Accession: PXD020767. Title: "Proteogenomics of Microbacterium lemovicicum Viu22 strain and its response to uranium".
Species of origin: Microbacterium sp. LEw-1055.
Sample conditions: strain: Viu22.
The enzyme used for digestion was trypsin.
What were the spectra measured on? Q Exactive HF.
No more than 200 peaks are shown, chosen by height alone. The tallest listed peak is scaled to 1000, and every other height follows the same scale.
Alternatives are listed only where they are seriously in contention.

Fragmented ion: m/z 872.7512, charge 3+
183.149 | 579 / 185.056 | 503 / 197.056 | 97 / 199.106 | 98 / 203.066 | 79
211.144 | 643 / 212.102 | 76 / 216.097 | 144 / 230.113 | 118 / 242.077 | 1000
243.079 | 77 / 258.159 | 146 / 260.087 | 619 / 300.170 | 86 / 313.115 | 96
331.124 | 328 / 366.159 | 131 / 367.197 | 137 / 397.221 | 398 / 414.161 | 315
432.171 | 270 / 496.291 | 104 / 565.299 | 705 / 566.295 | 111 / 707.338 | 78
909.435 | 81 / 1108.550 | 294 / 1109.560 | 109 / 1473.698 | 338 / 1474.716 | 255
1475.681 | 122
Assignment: DSGATPLWVTDPMHGNGITTPTGYK
Conf.: 0.90
Formula: C115H174N30O38S; Theoretical neutral mass: 2615.2326 Da; Precursor mass error: -0.3 ppm; Bonds covered: 8 of 24; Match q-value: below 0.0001; Order taken from the database: D1-S2, P6-D11, P12-H14, G15-T20, P21-T22, G23-K25
Ion assignments: 367.197 y3, 565.299 y5, 1108.550 y11, 1473.698 y14, 203.066 b2, 260.087 b3, 331.124 b4, 432.171 b5, 185.056 b2-H2O, 242.077 b3-H2O, 313.115 b4-H2O, 414.161 b5-H2O, 183.149 internal PL-CO, 199.106 internal TP, 211.144 internal PL, 212.102 internal GAT-H2O, 216.097 internal SGA, 230.113 internal GAT, 300.170 internal LW, 366.159 internal PMH, 397.221 internal PLW, 496.291 internal PLWV, 243.079 b3-H2O+i, 1109.560 y11+i